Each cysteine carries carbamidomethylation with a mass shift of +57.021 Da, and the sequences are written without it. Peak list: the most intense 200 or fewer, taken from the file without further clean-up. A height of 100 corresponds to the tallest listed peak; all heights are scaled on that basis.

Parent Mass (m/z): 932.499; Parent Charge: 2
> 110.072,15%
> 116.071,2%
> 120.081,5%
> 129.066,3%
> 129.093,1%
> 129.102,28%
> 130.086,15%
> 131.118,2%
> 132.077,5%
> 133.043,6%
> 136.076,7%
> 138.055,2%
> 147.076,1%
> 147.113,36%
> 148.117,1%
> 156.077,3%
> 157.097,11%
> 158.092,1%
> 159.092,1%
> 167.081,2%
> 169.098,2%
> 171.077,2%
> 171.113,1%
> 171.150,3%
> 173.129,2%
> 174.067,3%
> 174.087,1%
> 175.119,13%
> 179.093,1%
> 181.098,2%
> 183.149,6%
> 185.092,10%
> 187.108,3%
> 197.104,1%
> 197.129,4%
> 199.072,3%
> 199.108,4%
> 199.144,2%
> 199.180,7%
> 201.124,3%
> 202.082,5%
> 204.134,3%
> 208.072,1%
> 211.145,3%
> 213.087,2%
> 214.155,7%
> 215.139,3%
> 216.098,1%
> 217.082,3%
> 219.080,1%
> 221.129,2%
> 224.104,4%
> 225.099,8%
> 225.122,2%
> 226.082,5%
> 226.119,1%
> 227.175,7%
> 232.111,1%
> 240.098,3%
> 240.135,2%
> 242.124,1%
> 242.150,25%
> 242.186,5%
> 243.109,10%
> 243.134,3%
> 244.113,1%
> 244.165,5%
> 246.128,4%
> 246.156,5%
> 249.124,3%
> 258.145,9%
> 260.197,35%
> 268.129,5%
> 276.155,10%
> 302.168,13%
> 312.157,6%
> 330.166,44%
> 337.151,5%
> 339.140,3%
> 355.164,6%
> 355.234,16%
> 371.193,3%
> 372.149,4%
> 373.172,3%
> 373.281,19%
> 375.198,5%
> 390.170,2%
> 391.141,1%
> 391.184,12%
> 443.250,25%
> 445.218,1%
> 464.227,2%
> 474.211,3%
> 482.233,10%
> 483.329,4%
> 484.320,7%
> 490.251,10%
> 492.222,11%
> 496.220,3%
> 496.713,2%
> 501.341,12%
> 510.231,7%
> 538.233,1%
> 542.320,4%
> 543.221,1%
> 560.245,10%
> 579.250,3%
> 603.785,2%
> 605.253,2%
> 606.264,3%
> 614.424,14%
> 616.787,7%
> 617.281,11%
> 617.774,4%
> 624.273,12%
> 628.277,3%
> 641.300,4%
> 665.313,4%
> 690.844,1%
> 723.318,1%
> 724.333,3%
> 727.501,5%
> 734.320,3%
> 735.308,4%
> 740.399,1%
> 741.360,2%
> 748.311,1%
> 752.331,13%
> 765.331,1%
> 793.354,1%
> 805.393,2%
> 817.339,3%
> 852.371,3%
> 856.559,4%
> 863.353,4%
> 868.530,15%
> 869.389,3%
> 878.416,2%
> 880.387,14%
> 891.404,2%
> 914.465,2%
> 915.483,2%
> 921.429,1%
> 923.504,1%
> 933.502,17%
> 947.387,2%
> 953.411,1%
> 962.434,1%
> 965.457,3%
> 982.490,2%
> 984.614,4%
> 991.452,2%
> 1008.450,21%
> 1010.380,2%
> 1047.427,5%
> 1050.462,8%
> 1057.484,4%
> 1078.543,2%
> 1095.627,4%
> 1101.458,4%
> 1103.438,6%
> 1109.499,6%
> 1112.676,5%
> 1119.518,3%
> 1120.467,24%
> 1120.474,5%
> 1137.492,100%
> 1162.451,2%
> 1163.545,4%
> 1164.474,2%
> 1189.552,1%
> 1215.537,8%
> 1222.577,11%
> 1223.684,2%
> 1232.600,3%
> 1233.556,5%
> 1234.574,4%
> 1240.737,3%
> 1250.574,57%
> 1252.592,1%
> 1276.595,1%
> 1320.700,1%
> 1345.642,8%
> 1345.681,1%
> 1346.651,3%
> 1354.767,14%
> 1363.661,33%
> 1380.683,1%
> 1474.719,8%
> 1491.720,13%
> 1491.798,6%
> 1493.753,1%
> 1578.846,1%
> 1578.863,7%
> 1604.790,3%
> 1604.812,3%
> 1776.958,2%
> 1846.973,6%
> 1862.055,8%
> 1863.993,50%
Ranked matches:
1. SPTSHNQQQEILQILK - 0.99
Calculated monoisotopic mass: 1862.9850 Da
Share of listed intensity explained: 61%
Bond coverage: 15 of 15
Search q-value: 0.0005
Assigned peaks:
ion	m/z
b10	1137.492
b11	1250.574
prec	1863.993
y1	147.113
y2	260.197
b12	1363.661
y1-H2O	129.102
int. LQ	242.150
b10-NH3	1120.467
b9	1008.450
y3	373.281
int. ILQ	355.234
y1-NH3	130.086
immonium H	110.072
y5	614.424
b8	880.387
y11	1354.767
b7	752.331
b13	1491.720
y4	501.341
b6	624.273
b11-NH3²⁺	617.281
a2	157.097
b5-H2O	492.222
a11	1222.577
b2	185.092
b10-H2O²⁺	560.245
a5	482.233
int. NQ	243.109
a3	258.145
int. SH	225.099
b12-H2O	1345.642
int. IL-CO	199.180
y13	1578.863
b5	510.231
int. LQ-CO	214.155
int. IL	227.175
b11-H2O²⁺	616.787
a10	1109.499
b4-H2O	355.164
b3-H2O	268.129
y6	727.501
b11-NH3	1233.556
y2-H2O	242.186
y9	1112.676
y4-H2O	483.329
b7-NH3	735.308
int. PT	199.108
y8	984.614
b14	1604.790
b7-H2O	734.320
int. EI	243.134
b12-H2O iso1	1346.651
b9-NH3²⁺	496.220
int. EI-CO	215.139
b4	373.172
int. QEI	371.193
y10	1240.737
int. SHN	339.140
b6-H2O	606.264
a7	724.333
int. PT-H2O	181.098
b2-H2O	167.081
y15	1776.958
int. EI-H2O	225.122
int. NQ iso1	244.113
int. SH-CO	197.104
int. PT-CO	171.113
y1 iso1	148.117

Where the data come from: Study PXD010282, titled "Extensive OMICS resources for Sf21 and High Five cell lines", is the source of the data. Species in the dataset: Spodoptera frugiperda and Trichoplusia ni. Experimental condition: strain: Sf21; material: cells; extract: tryptic peptides, high pH reversed-phase prefractionated; method: MaxQuant Andromeda peak list, HCD FTMS. Digest: trypsin. Peaks come from MaxQuant's processed lists, in which most multiply charged fragments are given as 1+.